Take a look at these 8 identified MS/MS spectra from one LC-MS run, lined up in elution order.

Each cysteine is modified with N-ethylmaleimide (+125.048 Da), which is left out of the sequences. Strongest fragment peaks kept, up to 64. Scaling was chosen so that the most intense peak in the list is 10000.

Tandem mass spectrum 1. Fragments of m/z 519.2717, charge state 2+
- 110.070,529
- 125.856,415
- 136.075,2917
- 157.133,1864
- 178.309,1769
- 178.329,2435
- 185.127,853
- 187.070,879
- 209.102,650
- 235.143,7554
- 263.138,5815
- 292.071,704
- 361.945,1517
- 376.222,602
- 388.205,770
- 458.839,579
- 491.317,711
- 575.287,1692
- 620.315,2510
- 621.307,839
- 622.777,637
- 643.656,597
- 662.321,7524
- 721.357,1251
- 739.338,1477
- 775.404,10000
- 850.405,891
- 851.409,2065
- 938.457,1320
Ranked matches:
1. VYLSANSGAR - 0.90
Mods: none
Chemical formula: C44H72N14O15
Precursor mass error: -1.3 ppm
Cleavages seen: 4 of 9
Annotated peaks:
- 110.070,529 = ?
- 125.856,415 = ?
- 136.075,2917 = imm. Y
- 157.133,1864 = ?
- 178.309,1769 = ?
- 178.329,2435 = ?
- 185.127,853 = ?
- 187.070,879 = ?
- 209.102,650 = ?
- 235.143,7554 = a2
- 263.138,5815 = b2
- 292.071,704 = ?
- 361.945,1517 = ?
- 376.222,602 = b3
- 388.205,770 = y8²⁺
- 458.839,579 = ?
- 491.317,711 = ?
- 575.287,1692 = y6
- 620.315,2510 = ?
- 621.307,839 = ?
- 622.777,637 = ?
- 643.656,597 = ?
- 662.321,7524 = y7
- 721.357,1251 = ?
- 739.338,1477 = ?
- 775.404,10000 = y8
- 850.405,891 = ?
- 851.409,2065 = ?
- 938.457,1320 = y9

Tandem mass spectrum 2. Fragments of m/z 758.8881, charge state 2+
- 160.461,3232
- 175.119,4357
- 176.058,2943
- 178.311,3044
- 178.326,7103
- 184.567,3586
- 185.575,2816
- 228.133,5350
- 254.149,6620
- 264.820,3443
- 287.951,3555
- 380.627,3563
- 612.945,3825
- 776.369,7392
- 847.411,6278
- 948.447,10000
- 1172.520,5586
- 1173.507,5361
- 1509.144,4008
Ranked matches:
1. INVELTAGGGGNSATR - 0.90
Mods: none
Chemical formula: C61H105N21O24
Precursor mass error: -1.6 ppm
Cleavages seen: 5 of 15
Annotated peaks:
- 160.461,3232 = ?
- 175.119,4357 = y1
- 176.058,2943 = ?
- 178.311,3044 = ?
- 178.326,7103 = ?
- 184.567,3586 = ?
- 185.575,2816 = ?
- 228.133,5350 = b2
- 254.149,6620 = ?
- 264.820,3443 = ?
- 287.951,3555 = ?
- 380.627,3563 = ?
- 612.945,3825 = ?
- 776.369,7392 = y9
- 847.411,6278 = y10
- 948.447,10000 = y11
- 1172.520,5586 = ?
- 1173.507,5361 = ?
- 1509.144,4008 = ?

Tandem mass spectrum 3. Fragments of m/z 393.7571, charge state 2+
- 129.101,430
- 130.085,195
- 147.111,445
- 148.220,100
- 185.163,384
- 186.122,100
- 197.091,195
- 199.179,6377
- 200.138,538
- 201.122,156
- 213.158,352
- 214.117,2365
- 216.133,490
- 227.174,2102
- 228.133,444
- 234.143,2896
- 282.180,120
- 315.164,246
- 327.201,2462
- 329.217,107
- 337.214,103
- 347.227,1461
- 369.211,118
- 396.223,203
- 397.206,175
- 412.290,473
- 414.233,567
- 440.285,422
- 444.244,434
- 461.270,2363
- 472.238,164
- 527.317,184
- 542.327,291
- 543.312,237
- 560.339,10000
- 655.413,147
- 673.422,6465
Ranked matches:
1. ILVNISK - 0.99
Mods: none
Chemical formula: C36H67N9O10
Precursor mass error: -1.8 ppm
Cleavages seen: 6 of 6
Annotated peaks:
- 129.101,430 = y1-H2O
- 130.085,195 = y1-NH3
- 147.111,445 = y1
- 148.220,100 = ?
- 185.163,384 = int(LV-CO)
- 186.122,100 = int(VN-CO)
- 197.091,195 = ?
- 199.179,6377 = a2
- 200.138,538 = int(NI-CO)
- 201.122,156 = int(IS)
- 213.158,352 = int(LV)
- 214.117,2365 = int(VN)
- 216.133,490 = y2-H2O
- 227.174,2102 = b2
- 228.133,444 = int(NI)
- 234.143,2896 = y2
- 282.180,120 = ?
- 315.164,246 = int(NIS)
- 327.201,2462 = int(LVN)
- 329.217,107 = y3-H2O
- 337.214,103 = y6²⁺
- 347.227,1461 = y3
- 369.211,118 = ?
- 396.223,203 = ?
- 397.206,175 = ?
- 412.290,473 = a4
- 414.233,567 = int(VNIS)
- 440.285,422 = b4
- 444.244,434 = y4-NH3
- 461.270,2363 = y4
- 472.238,164 = ?
- 527.317,184 = ?
- 542.327,291 = y5-H2O
- 543.312,237 = y5-NH3
- 560.339,10000 = y5
- 655.413,147 = y6-H2O
- 673.422,6465 = y6

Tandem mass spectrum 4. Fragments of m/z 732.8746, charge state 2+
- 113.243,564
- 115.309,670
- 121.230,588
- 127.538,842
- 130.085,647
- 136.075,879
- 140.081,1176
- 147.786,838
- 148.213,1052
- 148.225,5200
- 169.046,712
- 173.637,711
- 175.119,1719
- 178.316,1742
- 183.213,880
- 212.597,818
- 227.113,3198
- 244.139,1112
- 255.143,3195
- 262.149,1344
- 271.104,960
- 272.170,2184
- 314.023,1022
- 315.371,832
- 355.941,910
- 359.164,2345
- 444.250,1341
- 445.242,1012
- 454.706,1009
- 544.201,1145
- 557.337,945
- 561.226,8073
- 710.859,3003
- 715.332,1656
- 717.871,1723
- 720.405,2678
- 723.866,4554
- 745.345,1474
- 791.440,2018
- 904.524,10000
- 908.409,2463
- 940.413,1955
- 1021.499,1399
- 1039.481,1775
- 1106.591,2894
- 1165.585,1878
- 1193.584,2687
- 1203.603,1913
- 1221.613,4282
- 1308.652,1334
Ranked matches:
1. SRDSDLAYLTAPR - 0.99
Mods: none
Chemical formula: C62H101N19O22
Precursor mass error: -1.5 ppm
Cleavages seen: 9 of 12
Annotated peaks:
- 113.243,564 = ?
- 115.309,670 = ?
- 121.230,588 = ?
- 127.538,842 = ?
- 130.085,647 = ?
- 136.075,879 = imm. Y
- 140.081,1176 = ?
- 147.786,838 = ?
- 148.213,1052 = ?
- 148.225,5200 = ?
- 169.046,712 = ?
- 173.637,711 = ?
- 175.119,1719 = y1
- 178.316,1742 = ?
- 183.213,880 = ?
- 212.597,818 = ?
- 227.113,3198 = b2-NH3
- 244.139,1112 = b2
- 255.143,3195 = y2-NH3
- 262.149,1344 = ?
- 271.104,960 = ?
- 272.170,2184 = y2
- 314.023,1022 = ?
- 315.371,832 = ?
- 355.941,910 = ?
- 359.164,2345 = b3
- 444.250,1341 = y4
- 445.242,1012 = ?
- 454.706,1009 = b8²⁺
- 544.201,1145 = b5-NH3
- 557.337,945 = y5
- 561.226,8073 = b5
- 710.859,3003 = ?
- 715.332,1656 = ?
- 717.871,1723 = ?
- 720.405,2678 = y6
- 723.866,4554 = precursor-H2O²⁺
- 745.345,1474 = b7
- 791.440,2018 = y7
- 904.524,10000 = y8
- 908.409,2463 = b8
- 940.413,1955 = ?
- 1021.499,1399 = b9
- 1039.481,1775 = ?
- 1106.591,2894 = y10
- 1165.585,1878 = a11
- 1193.584,2687 = b11
- 1203.603,1913 = y11-H2O
- 1221.613,4282 = y11
- 1308.652,1334 = ?

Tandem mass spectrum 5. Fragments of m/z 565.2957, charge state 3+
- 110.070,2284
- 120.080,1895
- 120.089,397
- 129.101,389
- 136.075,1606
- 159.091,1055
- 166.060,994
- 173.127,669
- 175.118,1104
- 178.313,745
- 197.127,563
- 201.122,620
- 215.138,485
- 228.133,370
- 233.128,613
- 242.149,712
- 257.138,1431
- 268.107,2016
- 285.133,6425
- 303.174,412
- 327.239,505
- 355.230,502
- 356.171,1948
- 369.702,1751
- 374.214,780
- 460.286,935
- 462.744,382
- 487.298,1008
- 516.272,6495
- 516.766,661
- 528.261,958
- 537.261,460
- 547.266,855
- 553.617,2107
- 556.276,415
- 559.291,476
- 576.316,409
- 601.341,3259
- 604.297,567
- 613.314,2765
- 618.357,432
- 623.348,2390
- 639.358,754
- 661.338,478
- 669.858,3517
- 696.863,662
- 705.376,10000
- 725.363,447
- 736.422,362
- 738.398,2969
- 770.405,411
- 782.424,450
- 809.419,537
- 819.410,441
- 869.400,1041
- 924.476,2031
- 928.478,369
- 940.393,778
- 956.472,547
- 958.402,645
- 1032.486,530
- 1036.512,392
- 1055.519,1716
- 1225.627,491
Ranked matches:
1. FHALGIMWHNLAQR - 0.99
Mods: none
Chemical formula: C78H116N24O17S
Precursor mass error: -1.1 ppm
Cleavages seen: 12 of 13
Annotated peaks:
- 110.070,2284 = imm. H
- 120.080,1895 = imm. F
- 120.089,397 = ?
- 129.101,389 = ?
- 136.075,1606 = ?
- 159.091,1055 = imm. W
- 166.060,994 = ?
- 173.127,669 = ?
- 175.118,1104 = y1
- 178.313,745 = ?
- 197.127,563 = ?
- 201.122,620 = ?
- 215.138,485 = ?
- 228.133,370 = int(NL)
- 233.128,613 = ?
- 242.149,712 = int(ALG)
- 257.138,1431 = a2
- 268.107,2016 = ?
- 285.133,6425 = b2
- 303.174,412 = y2
- 327.239,505 = ?
- 355.230,502 = int(ALGI)
- 356.171,1948 = b3
- 369.702,1751 = y6²⁺
- 374.214,780 = y3
- 460.286,935 = ?
- 462.744,382 = y7²⁺
- 487.298,1008 = y4
- 516.272,6495 = y13³⁺
- 516.766,661 = ?
- 528.261,958 = y8²⁺
- 537.261,460 = ?
- 547.266,855 = b9²⁺
- 553.617,2107 = ?
- 556.276,415 = ?
- 559.291,476 = precursor-H2O³⁺
- 576.316,409 = ?
- 601.341,3259 = y5
- 604.297,567 = b10²⁺
- 613.314,2765 = y10²⁺
- 618.357,432 = ?
- 623.348,2390 = ?
- 639.358,754 = b6
- 661.338,478 = y11-NH3²⁺
- 669.858,3517 = y11²⁺
- 696.863,662 = y12-NH3²⁺
- 705.376,10000 = y12²⁺
- 725.363,447 = ?
- 736.422,362 = ?
- 738.398,2969 = y6
- 770.405,411 = b7
- 782.424,450 = ?
- 809.419,537 = ?
- 819.410,441 = ?
- 869.400,1041 = ?
- 924.476,2031 = y7
- 928.478,369 = a8
- 940.393,778 = ?
- 956.472,547 = b8
- 958.402,645 = ?
- 1032.486,530 = ?
- 1036.512,392 = ?
- 1055.519,1716 = y8
- 1225.627,491 = y10

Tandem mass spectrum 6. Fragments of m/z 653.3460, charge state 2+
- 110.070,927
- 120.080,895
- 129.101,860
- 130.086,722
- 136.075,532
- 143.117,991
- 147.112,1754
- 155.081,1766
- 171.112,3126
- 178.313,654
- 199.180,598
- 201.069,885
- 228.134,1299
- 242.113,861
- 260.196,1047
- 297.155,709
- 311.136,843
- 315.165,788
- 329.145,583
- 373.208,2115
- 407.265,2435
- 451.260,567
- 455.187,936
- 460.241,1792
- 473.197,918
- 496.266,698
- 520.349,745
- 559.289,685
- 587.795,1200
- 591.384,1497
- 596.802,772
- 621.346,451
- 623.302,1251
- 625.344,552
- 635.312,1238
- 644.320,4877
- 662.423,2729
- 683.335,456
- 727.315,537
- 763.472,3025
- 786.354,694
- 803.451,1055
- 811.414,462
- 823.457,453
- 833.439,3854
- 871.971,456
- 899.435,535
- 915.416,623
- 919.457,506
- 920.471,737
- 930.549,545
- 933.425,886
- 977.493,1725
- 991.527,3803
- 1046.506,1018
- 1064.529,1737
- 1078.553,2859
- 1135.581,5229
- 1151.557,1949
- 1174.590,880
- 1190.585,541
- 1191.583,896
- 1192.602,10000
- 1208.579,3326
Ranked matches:
1. LGGSCTAAIFLK - 0.99
Mods: only the fixed ones
Chemical formula: C59H96N14O17S
Precursor mass error: -1.8 ppm
Cleavages seen: 11 of 11
Annotated peaks:
- 110.070,927 = ?
- 120.080,895 = imm. F
- 129.101,860 = y1-H2O
- 130.086,722 = y1-NH3
- 136.075,532 = ?
- 143.117,991 = a2
- 147.112,1754 = y1
- 155.081,1766 = ?
- 171.112,3126 = b2
- 178.313,654 = ?
- 199.180,598 = ?
- 201.069,885 = ?
- 228.134,1299 = b3
- 242.113,861 = ?
- 260.196,1047 = y2
- 297.155,709 = b4-H2O
- 311.136,843 = ?
- 315.165,788 = b4
- 329.145,583 = ?
- 373.208,2115 = ?
- 407.265,2435 = y3
- 451.260,567 = ?
- 455.187,936 = ?
- 460.241,1792 = ?
- 473.197,918 = ?
- 496.266,698 = y8²⁺
- 520.349,745 = y4
- 559.289,685 = y10-H2O²⁺
- 587.795,1200 = y11-H2O²⁺
- 591.384,1497 = y5
- 596.802,772 = y11²⁺
- 621.346,451 = ?
- 623.302,1251 = ?
- 625.344,552 = ?
- 635.312,1238 = ?
- 644.320,4877 = ?
- 662.423,2729 = y6
- 683.335,456 = ?
- 727.315,537 = ?
- 763.472,3025 = y7
- 786.354,694 = b8
- 803.451,1055 = ?
- 811.414,462 = ?
- 823.457,453 = ?
- 833.439,3854 = ?
- 871.971,456 = ?
- 899.435,535 = b9
- 915.416,623 = ?
- 919.457,506 = ?
- 920.471,737 = ?
- 930.549,545 = ?
- 933.425,886 = ?
- 977.493,1725 = ?
- 991.527,3803 = y8
- 1046.506,1018 = b10
- 1064.529,1737 = ?
- 1078.553,2859 = y9
- 1135.581,5229 = y10
- 1151.557,1949 = ?
- 1174.590,880 = y11-H2O
- 1190.585,541 = ?
- 1191.583,896 = ?
- 1192.602,10000 = y11
- 1208.579,3326 = ?

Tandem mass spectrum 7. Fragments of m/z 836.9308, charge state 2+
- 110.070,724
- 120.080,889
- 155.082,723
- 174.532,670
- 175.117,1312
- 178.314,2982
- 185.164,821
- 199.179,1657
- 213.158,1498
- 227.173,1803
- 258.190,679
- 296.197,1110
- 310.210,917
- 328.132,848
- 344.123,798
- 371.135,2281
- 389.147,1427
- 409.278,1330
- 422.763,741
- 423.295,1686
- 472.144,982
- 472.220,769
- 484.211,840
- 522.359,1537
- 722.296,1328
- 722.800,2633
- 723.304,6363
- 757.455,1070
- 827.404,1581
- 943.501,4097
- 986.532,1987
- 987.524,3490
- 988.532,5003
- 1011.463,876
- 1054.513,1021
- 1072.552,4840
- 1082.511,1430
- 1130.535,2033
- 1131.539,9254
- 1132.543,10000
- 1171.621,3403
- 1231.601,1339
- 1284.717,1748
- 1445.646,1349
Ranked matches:
1. EMQLVEGELIQLDR - 0.90
Mods: none
Chemical formula: C71H121N19O25S
Precursor mass error: -1.9 ppm
Cleavages seen: 6 of 13
Annotated peaks:
- 110.070,724 = ?
- 120.080,889 = ?
- 155.082,723 = ?
- 174.532,670 = ?
- 175.117,1312 = y1
- 178.314,2982 = ?
- 185.164,821 = ?
- 199.179,1657 = ?
- 213.158,1498 = ?
- 227.173,1803 = ?
- 258.190,679 = ?
- 296.197,1110 = ?
- 310.210,917 = ?
- 328.132,848 = ?
- 344.123,798 = ?
- 371.135,2281 = b3-H2O
- 389.147,1427 = b3
- 409.278,1330 = ?
- 422.763,741 = ?
- 423.295,1686 = ?
- 472.144,982 = ?
- 472.220,769 = ?
- 484.211,840 = b4-H2O
- 522.359,1537 = ?
- 722.296,1328 = ?
- 722.800,2633 = ?
- 723.304,6363 = ?
- 757.455,1070 = y6
- 827.404,1581 = ?
- 943.501,4097 = y8
- 986.532,1987 = ?
- 987.524,3490 = ?
- 988.532,5003 = ?
- 1011.463,876 = b9-H2O
- 1054.513,1021 = ?
- 1072.552,4840 = y9
- 1082.511,1430 = ?
- 1130.535,2033 = ?
- 1131.539,9254 = ?
- 1132.543,10000 = ?
- 1171.621,3403 = y10
- 1231.601,1339 = ?
- 1284.717,1748 = y11
- 1445.646,1349 = ?

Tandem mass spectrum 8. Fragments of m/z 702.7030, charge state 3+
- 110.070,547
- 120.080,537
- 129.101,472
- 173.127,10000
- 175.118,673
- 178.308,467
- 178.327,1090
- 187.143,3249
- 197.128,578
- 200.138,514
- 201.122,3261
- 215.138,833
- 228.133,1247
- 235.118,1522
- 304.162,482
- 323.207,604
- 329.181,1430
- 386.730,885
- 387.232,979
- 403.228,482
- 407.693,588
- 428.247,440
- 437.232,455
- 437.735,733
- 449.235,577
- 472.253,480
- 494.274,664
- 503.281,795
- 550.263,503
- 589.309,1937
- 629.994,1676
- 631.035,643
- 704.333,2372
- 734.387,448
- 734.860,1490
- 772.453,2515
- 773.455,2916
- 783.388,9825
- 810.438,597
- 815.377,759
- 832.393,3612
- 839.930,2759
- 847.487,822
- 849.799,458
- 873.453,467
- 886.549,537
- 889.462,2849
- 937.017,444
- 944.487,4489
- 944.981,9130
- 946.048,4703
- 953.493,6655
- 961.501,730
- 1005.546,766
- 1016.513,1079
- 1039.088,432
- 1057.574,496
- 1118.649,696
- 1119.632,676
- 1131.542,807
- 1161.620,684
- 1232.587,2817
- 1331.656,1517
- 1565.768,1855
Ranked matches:
1. TVQVIPHVTDAIQDWVER - 0.99
Mods: none
Chemical formula: C94H148N26O29
Precursor mass error: -1.6 ppm
Cleavages seen: 16 of 17
Annotated peaks:
- 110.070,547 = imm. H
- 120.080,537 = ?
- 129.101,472 = ?
- 173.127,10000 = a2
- 175.118,673 = y1
- 178.308,467 = ?
- 178.327,1090 = ?
- 187.143,3249 = ?
- 197.128,578 = ?
- 200.138,514 = int(VQ-CO)
- 201.122,3261 = b2
- 215.138,833 = ?
- 228.133,1247 = int(VQ)
- 235.118,1522 = int(PH)
- 304.162,482 = y2
- 323.207,604 = ?
- 329.181,1430 = b3
- 386.730,885 = ?
- 387.232,979 = ?
- 403.228,482 = y3
- 407.693,588 = y6-H2O²⁺
- 428.247,440 = b4
- 437.232,455 = ?
- 437.735,733 = ?
- 449.235,577 = ?
- 472.253,480 = ?
- 494.274,664 = ?
- 503.281,795 = ?
- 550.263,503 = int(PHVTD)
- 589.309,1937 = y4
- 629.994,1676 = ?
- 631.035,643 = ?
- 704.333,2372 = y5
- 734.387,448 = ?
- 734.860,1490 = y12²⁺
- 772.453,2515 = ?
- 773.455,2916 = ?
- 783.388,9825 = y13²⁺
- 810.438,597 = ?
- 815.377,759 = ?
- 832.393,3612 = y6
- 839.930,2759 = y14²⁺
- 847.487,822 = ?
- 849.799,458 = ?
- 873.453,467 = ?
- 886.549,537 = ?
- 889.462,2849 = y15²⁺
- 937.017,444 = ?
- 944.487,4489 = y16-H2O²⁺
- 944.981,9130 = y16-NH3²⁺
- 946.048,4703 = ?
- 953.493,6655 = y16²⁺
- 961.501,730 = ?
- 1005.546,766 = ?
- 1016.513,1079 = y8
- 1039.088,432 = ?
- 1057.574,496 = ?
- 1118.649,696 = ?
- 1119.632,676 = ?
- 1131.542,807 = y9
- 1161.620,684 = b11
- 1232.587,2817 = y10
- 1331.656,1517 = y11
- 1565.768,1855 = y13

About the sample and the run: Species in the dataset: Yarrowia lipolytica and Rhodotorula toruloides. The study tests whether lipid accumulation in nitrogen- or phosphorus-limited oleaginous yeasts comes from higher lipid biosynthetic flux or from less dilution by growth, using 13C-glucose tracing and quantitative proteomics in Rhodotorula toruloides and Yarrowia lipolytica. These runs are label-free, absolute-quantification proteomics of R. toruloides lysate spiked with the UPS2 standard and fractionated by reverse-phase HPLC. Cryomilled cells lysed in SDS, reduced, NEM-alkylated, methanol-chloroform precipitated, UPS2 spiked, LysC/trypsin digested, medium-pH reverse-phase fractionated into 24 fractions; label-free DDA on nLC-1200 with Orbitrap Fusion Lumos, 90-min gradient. Recorded for this sample: strain: IFO0880; material: cells; method: label-free data-dependent acquisition, Orbitrap Fusion Lumos. Proteins were digested with trypsin. Peptides were fragmented with HCD.